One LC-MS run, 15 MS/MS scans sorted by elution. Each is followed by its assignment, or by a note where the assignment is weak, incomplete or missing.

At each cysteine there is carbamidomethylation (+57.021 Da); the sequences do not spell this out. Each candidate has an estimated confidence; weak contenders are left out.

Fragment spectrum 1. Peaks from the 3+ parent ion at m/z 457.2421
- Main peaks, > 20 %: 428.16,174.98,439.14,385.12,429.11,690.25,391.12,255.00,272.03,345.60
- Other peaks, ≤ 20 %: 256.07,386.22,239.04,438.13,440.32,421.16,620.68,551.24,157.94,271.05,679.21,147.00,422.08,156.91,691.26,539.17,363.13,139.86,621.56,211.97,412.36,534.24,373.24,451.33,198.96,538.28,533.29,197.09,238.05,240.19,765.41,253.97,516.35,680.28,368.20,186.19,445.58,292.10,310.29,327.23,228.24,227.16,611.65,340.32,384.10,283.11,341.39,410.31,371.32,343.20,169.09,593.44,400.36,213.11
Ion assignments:
439.14 → b8(2+)
690.25 → y6
345.60 → y6(2+)
620.68 → y11(2+)
551.24 → b5
157.94 → a2
679.21 → b6
147.00 → y1
691.26 → y6 iso1
363.13 → y3
534.24 → b5-NH3
680.28 → b6 iso1
186.19 → b2
340.32 → b6(2+)
169.09 → b2-NH3
Likeliest peptide: KGTTYKPTESEK isolated at M+1
Certainty: 99%
Runners-up: none found

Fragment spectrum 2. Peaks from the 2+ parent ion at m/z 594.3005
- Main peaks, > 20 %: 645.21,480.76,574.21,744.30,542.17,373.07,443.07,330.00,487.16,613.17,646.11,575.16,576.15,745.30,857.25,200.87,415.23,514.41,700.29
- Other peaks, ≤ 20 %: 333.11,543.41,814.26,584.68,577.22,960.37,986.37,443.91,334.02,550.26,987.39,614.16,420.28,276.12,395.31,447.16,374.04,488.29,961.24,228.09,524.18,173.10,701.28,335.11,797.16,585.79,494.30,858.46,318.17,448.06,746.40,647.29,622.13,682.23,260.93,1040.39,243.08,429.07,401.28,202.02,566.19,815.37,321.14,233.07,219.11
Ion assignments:
645.21 → y6
574.21 → y5
744.30 → y7
542.17 → b5
373.07 → y3
443.07 → b4
330.00 → b3
487.16 → y4
613.17 → b6
646.11 → y6 iso1
575.16 → y5 iso1
745.30 → y7 iso1
857.25 → y8
200.87 → b2
700.29 → b7
814.26 → b8
584.68 → precursor-H2O(2+)
986.37 → y9
443.91 → b4 iso1
987.39 → y9 iso1
614.16 → b6 iso1
420.28 → y8-H2O(2+)
276.12 → y2
374.04 → y3 iso1
488.29 → y4 iso1
524.18 → b5-H2O
173.10 → a2
701.28 → b7 iso1
797.16 → b8-NH3
682.23 → b7-H2O
1040.39 → b10
429.07 → y8(2+)
815.37 → b8 iso1
Likeliest peptide: AEEIVASNPEK isolated at M+1
Certainty: 90%
Runners-up: none found

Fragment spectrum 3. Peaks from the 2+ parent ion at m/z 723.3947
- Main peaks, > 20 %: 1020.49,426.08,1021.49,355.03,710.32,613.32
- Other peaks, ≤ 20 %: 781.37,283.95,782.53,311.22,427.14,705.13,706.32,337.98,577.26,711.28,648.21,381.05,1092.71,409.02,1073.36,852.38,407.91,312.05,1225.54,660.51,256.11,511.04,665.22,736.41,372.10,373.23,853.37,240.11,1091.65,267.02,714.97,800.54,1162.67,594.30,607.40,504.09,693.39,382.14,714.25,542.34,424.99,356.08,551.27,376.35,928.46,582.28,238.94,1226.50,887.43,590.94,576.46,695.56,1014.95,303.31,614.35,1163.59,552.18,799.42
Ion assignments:
1020.49 → y12
426.08 → b4
1021.49 → y12 iso1
355.03 → b3
710.32 → y8
613.32 → y7
781.37 → y9
283.95 → b2
782.53 → y9 iso1
337.98 → b3-NH3
577.26 → b6-NH3
711.28 → y8 iso1
648.21 → b7-NH3
409.02 → b4-NH3
852.38 → y10
256.11 → a2
665.22 → b7
736.41 → b8
1091.65 → y13
267.02 → b2-NH3
1162.67 → y14
594.30 → b6
693.39 → y8-NH3
714.25 → precursor-H2O(2+)
542.34 → y6
614.35 → y7 iso1
1163.59 → y14 iso1
Likeliest peptide: (+26)-QEAAPAAAPAPAAGVK
Certainty: 85%
Runners-up: none found

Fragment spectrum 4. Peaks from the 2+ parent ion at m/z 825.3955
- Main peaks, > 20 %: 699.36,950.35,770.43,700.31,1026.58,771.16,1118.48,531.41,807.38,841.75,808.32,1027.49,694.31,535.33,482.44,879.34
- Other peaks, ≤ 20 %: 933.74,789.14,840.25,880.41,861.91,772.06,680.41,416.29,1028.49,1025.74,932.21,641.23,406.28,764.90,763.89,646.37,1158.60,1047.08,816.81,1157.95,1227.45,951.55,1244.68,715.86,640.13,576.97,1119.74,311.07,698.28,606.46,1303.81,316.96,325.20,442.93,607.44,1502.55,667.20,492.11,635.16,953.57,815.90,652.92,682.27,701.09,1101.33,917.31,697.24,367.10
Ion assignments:
699.36 → y7
950.35 → b10
770.43 → y8
1026.58 → y11
1118.48 → b12
531.41 → y5
1027.49 → y11 iso1
879.34 → b9
680.41 → b7
416.29 → y4-H2O
1244.68 → y13
1502.55 → b16
492.11 → b5
815.90 → precursor-H2O(2+)
682.27 → y7-NH3
Likeliest peptide: SVM(ox)ASMGQAAPAPSEAK isolated at M+1
Certainty: 98%
Runners-up: none found

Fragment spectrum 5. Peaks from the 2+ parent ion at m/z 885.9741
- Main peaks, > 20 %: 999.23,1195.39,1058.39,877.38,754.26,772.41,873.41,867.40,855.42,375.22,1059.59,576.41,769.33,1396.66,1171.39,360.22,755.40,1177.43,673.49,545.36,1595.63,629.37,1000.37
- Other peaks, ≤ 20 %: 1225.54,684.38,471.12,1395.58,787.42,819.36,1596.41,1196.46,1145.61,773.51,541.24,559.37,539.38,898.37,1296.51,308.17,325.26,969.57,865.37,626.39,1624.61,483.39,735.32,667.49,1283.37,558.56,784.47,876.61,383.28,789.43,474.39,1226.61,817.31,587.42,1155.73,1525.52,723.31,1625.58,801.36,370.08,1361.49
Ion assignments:
1058.39 → y10
877.38 → precursor-NH3(2+)
375.22 → y3
769.33 → b7
1171.39 → y11
673.49 → y6
545.36 → y5
1595.63 → b15
1225.54 → b11
684.38 → a6
471.12 → b4
1395.58 → b13
1296.51 → b12
325.26 → b3-NH3
969.57 → b9
865.37 → b8-NH3
876.61 → precursor-H2O(2+)
474.39 → y4
1226.61 → b11 iso1
801.36 → y7
Likeliest peptide: NAREQLGLSQQAVAER isolated at M+1
Certainty: 99%
Runners-up: none found

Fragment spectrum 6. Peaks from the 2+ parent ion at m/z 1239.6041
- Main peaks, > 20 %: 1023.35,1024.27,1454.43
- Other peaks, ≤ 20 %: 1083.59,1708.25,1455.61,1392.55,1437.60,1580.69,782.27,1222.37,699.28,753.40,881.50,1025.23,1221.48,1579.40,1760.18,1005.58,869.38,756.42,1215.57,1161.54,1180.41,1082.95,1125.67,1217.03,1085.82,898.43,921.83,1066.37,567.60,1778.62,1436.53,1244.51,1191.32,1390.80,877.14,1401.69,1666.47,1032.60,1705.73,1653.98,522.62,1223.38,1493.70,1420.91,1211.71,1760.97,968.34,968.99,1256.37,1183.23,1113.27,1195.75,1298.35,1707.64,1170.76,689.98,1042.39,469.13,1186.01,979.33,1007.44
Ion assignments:
1023.35 → y10
1024.27 → y10 iso1
1454.43 → b14
1455.61 → b14 iso1
1437.60 → b14-NH3
1580.69 → a16
782.27 → y7
699.28 → b6
753.40 → b7-NH3
1579.40 → y16
869.38 → y8
1215.57 → y12-H2O
898.43 → b8
1778.62 → y18
1436.53 → b14-H2O
1244.51 → b12
968.34 → b9-NH3
1707.64 → y17
469.13 → b4-NH3
Likeliest peptide: IEQDNVAQSTGTPIPGSNGETAYK isolated at M+1
Certainty: 90%
Runners-up: none found

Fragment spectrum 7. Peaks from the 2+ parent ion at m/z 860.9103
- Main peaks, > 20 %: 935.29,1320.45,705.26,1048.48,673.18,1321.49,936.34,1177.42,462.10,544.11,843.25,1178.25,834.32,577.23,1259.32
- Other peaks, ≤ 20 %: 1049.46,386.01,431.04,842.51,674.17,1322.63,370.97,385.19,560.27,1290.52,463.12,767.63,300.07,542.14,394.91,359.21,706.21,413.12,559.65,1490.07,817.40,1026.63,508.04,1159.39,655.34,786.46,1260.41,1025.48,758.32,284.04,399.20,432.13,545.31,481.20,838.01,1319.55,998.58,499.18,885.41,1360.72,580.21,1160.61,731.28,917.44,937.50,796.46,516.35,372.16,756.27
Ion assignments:
935.29 → y8
705.26 → y6
1048.48 → y9
673.18 → b6
936.34 → y8 iso1
1177.42 → y10
462.10 → y4
544.11 → b5
1178.25 → y10 iso1
834.32 → y7
577.23 → y5
1259.32 → b11
1049.46 → y9 iso1
431.04 → b4
674.17 → b6 iso1
1290.52 → y11
463.12 → y4 iso1
706.21 → y6 iso1
413.12 → b4-H2O
1159.39 → y10-H2O
1260.41 → b11 iso1
758.32 → a7
284.04 → b3
432.13 → b4 iso1
580.21 → y10-H2O(2+)
917.44 → y8-H2O
Likeliest peptide: N(-nh3)GEFIEITEKDTEGR
Certainty: 70%
Runners-up: none found

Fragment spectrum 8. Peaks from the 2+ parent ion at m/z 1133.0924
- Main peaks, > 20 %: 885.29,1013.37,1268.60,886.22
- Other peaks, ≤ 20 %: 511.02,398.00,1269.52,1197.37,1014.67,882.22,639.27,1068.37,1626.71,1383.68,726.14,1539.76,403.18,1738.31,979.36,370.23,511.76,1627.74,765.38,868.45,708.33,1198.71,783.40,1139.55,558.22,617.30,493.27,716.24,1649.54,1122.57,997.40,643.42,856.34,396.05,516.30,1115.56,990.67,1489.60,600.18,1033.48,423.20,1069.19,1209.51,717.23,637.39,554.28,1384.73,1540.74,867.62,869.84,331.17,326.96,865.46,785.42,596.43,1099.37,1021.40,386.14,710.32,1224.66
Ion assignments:
885.29 → y8
1013.37 → y9
1268.60 → y12
886.22 → y8 iso1
511.02 → b5
398.00 → b4
1269.52 → y12 iso1
1197.37 → y11
882.22 → b9
639.27 → b6
1068.37 → b11
1626.71 → y16
1383.68 → y13
726.14 → b7
1539.76 → y15
403.18 → y3
979.36 → b10-H2O
1627.74 → y16 iso1
765.38 → b8-H2O
708.33 → b7-H2O
783.40 → b8
1139.55 → b12
617.30 → y5
493.27 → b5-H2O
997.40 → b10
516.30 → y4
600.18 → y5-NH3
1069.19 → b11 iso1
1384.73 → y13 iso1
1540.74 → y15 iso1
386.14 → y3-NH3
Likeliest peptide: (+26)-AGDQIQSGVDAAIKPGNTLPMR
Certainty: 85%
Runners-up: none found

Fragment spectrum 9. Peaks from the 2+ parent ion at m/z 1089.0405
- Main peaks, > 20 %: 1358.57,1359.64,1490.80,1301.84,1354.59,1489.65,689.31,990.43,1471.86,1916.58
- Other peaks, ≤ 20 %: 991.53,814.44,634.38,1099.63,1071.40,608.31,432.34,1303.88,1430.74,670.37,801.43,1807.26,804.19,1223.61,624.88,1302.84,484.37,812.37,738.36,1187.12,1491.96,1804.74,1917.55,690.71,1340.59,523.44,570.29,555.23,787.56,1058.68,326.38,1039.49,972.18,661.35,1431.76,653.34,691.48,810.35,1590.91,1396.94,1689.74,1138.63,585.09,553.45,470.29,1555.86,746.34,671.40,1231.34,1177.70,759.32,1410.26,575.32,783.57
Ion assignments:
1358.57 → y12
1359.64 → y12 iso1
1301.84 → y11
1354.59 → b13-H2O
1489.65 → y13
689.31 → y6
990.43 → y8
432.34 → y4
670.37 → b7-NH3
801.43 → b8-NH3
804.19 → y7
1302.84 → y11 iso1
1804.74 → y16
1340.59 → y12-H2O
570.29 → b6-H2O
972.18 → b10
1689.74 → y15
470.29 → b5-NH3
Likeliest peptide: ANSVDTVMGPLTWDEKGDLK isolated at M+1
Certainty: 99%
Runners-up: none found

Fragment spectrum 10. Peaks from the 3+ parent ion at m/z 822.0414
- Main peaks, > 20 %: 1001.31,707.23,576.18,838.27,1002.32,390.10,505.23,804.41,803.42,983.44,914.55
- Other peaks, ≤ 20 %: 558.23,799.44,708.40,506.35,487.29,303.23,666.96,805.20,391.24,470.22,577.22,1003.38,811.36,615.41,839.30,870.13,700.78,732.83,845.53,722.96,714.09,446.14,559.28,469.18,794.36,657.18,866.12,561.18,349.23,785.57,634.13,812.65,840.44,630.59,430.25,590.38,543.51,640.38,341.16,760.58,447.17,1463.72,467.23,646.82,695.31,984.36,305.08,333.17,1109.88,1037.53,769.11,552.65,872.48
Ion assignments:
1001.31 → y9
707.23 → y7
576.18 → y6
838.27 → y8
1002.32 → y9 iso1
390.10 → y4
505.23 → y5
804.41 → b14-H2O(2+)
983.44 → b9-H2O or y9-H2O
558.23 → y6-H2O
708.40 → y7 iso1
506.35 → y5 iso1
303.23 → y3
391.24 → y4 iso1
577.22 → y6 iso1
839.30 → y8 iso1
722.96 → b13-H2O(2+) or y13-H2O(2+)
559.28 → y6-H2O iso1
1109.88 → b20(2+)
1037.53 → b18(2+)
Likeliest peptide: DGQEEKQVSFNSIYMMADSGAR isolated at M+1
Certainty: 98%
Runners-up: none found

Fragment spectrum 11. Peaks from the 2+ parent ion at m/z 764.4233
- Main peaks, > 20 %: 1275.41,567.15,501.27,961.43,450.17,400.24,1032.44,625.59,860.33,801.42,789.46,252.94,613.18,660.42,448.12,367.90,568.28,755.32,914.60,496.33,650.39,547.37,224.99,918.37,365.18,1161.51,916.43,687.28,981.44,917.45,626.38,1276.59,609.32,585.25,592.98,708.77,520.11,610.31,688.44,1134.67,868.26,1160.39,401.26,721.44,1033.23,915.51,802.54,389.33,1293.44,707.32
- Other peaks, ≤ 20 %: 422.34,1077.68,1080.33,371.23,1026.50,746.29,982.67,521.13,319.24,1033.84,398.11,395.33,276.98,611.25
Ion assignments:
1275.41 → y12
567.15 → b5
961.43 → y9
1032.44 → y10
860.33 → y8
789.46 → y7
252.94 → b2
660.42 → y6
448.12 → y4
367.90 → b3
568.28 → b5 iso1
755.32 → precursor-H2O(2+)
496.33 → b4
547.37 → y5
224.99 → a2
981.44 → b9
1276.59 → y12 iso1
868.26 → b8
1160.39 → y11
1293.44 → b12-NH3
1080.33 → b10
319.24 → y3
395.33 → y7(2+)
Likeliest peptide: (+26)-LIDQATAEIVETAK
Certainty: 85%
Runners-up: none found

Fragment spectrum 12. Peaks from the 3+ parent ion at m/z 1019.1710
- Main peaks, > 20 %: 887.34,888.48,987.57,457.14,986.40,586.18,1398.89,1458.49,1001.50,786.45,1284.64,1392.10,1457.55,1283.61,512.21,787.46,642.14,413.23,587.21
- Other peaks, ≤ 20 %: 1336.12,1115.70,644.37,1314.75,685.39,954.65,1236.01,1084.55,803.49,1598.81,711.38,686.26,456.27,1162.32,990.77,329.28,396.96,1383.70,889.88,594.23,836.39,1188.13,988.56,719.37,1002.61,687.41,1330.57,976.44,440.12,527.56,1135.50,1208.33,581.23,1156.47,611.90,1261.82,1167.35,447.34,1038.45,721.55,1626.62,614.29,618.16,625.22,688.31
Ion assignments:
887.34 → y9
457.14 → y5
986.40 → y10
586.18 → y6
1398.89 → y14
786.45 → y8
1392.10 → b27(2+)
1457.55 → b13
1283.61 → y13
587.21 → y6 iso1
1115.70 → y11
685.39 → y7
1084.55 → b20(2+)
329.28 → y3
1330.57 → a12
440.12 → y5-NH3
1135.50 → b21(2+)
Likeliest peptide: ICLFTVSDDGHLVAQDPAEVTTVEGAGPR isolated at M+1
Certainty: 85%
Runners-up: none found

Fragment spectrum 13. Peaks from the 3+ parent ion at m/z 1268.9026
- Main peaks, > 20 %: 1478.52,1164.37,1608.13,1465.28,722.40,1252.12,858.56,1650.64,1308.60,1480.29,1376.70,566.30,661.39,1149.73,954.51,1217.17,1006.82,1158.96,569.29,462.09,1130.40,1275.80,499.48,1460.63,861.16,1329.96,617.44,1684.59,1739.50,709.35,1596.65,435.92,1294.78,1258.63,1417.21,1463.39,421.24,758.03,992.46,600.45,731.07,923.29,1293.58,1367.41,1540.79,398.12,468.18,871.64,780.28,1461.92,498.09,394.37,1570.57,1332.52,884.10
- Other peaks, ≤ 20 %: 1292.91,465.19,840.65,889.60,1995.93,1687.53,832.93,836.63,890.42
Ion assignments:
1478.52 → y13 or b14
1164.37 → y19(2+) or b20(2+)
1006.82 → y17(2+)
462.09 → y3
1130.40 → b11
1417.21 → y24(2+)
731.07 → b7
1293.58 → b12
398.12 → b4-H2O
498.09 → b5-NH3
1332.52 → b13-H2O
1292.91 → b23(2+)
832.93 → b15(2+)
Likeliest peptide: GETQVTDQLTGYGQWEYQIQ(deam)GNSAENENNSWTR
Certainty: 25%
Runners-up: GETQVTDQLTGYGQWEYQIQGNSAENEN(deam)NSWTR [20%]; GETQVTDQLTGYGQWEYQIQGNSAENENN(deam)SWTR [15%]; GETQVTDQLTGYGQWEYQIQGNSAEN(deam)ENNSWTR [10%]

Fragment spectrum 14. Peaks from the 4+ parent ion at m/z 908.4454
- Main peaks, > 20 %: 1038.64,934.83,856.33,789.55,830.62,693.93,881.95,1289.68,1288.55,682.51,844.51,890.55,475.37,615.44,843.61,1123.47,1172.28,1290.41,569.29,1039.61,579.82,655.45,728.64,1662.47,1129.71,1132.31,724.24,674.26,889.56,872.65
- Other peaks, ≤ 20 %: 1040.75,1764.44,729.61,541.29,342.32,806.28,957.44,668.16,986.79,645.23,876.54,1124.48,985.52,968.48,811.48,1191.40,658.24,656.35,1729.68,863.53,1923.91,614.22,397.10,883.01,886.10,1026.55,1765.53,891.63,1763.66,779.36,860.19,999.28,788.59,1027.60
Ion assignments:
934.83 → y18(2+)
881.95 → b15(2+)
1289.68 → y12
1288.55 → b11
615.44 → y6
1172.28 → y22(2+)
728.64 → y7
645.23 → b11(2+) or y12(2+)
985.52 → y19(2+)
Likeliest peptide: MAEGPFPEHYEPFETPLGTNPLHPN(deam)VISNPAAR
Certainty: 60%
Runners-up: MAEGPFPEHYEPFETPLGTNPLHPNVISN(deam)PAAR [15%]

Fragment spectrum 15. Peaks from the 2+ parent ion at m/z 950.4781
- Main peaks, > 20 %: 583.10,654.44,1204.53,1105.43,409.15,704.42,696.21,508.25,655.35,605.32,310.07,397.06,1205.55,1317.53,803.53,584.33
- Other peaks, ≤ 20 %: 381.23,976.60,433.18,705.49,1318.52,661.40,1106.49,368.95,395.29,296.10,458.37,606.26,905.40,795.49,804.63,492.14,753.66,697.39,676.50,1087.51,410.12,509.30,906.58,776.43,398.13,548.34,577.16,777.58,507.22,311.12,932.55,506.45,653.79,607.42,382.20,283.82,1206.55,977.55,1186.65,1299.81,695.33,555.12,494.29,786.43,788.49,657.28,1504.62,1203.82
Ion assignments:
583.10 → b5
1204.53 → y11
1105.43 → y10
696.21 → b6
397.06 → b4
1205.55 → y11 iso1
1317.53 → y12
976.60 → y9
433.18 → y4
1318.52 → y12 iso1
661.40 → y6
1106.49 → y10 iso1
905.40 → y8
795.49 → b7
697.39 → b6 iso1
1087.51 → y10-H2O
906.58 → y8 iso1
776.43 → y7
398.13 → b4 iso1
548.34 → y5
977.55 → y9 iso1
1186.65 → y11-H2O
555.12 → a5
Likeliest peptide: EN(-nh3)GLWIVEAEDIDTGKK
Certainty: 70%
Runners-up: none found

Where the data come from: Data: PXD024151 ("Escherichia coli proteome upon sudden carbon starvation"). Origin (species): Escherichia coli. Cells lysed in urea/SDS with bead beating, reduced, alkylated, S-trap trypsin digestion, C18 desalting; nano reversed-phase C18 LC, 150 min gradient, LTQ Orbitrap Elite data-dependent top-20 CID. Sample details: material: cells. Protease: trypsin. How were the spectra acquired? On LTQ Orbitrap Elite, using CID. The fragment scans are low resolution (about ±0.5 m/z).